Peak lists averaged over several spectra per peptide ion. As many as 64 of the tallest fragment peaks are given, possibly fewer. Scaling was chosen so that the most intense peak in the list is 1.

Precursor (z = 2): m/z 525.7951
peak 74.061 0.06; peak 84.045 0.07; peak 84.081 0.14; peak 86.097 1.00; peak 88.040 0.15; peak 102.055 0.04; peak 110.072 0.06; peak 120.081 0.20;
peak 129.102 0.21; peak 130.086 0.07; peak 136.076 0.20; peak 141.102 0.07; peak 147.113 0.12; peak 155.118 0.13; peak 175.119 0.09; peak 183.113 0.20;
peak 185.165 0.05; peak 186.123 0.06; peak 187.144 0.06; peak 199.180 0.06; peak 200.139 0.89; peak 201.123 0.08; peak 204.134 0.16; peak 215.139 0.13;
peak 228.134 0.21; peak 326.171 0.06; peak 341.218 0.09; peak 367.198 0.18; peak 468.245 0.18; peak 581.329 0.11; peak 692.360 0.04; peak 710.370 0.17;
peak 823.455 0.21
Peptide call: NLLEITYGK, probability 99%
Modified residues: none | Chemical formula: C48H79N11O15 | Share of listed intensity explained: 79% | Source protein: Transcriptional regulator GadE (gadE, P63204) | Residues: 97-105 | Taxon: Escherichia coli | Residues whose order the peaks leave open: N1-L2
Peak assignments:
- Imm-T, 74.06
- Imm-E-H2O, 84.05
- Imm-K-NH3, 84.08
- Imm-L/I, 86.10
- Imm-E, 102.06
- y1-H2O, 129.10
- y1-NH3, 130.09
- Imm-Y, 136.08
- y1, 147.11
- y2-H2O, 186.12
- int(IT-CO), 187.14
- a2, 200.14
- y2, 204.13
- int(IT), 215.14
- b2, 228.13
- b3, 341.22
- y3, 367.20
- y4, 468.25
- y5, 581.33
- y6-H2O, 692.36
- y6, 710.37
- y7, 823.46

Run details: Species sampled: Escherichia coli. MS2 fragmentation method: HCD.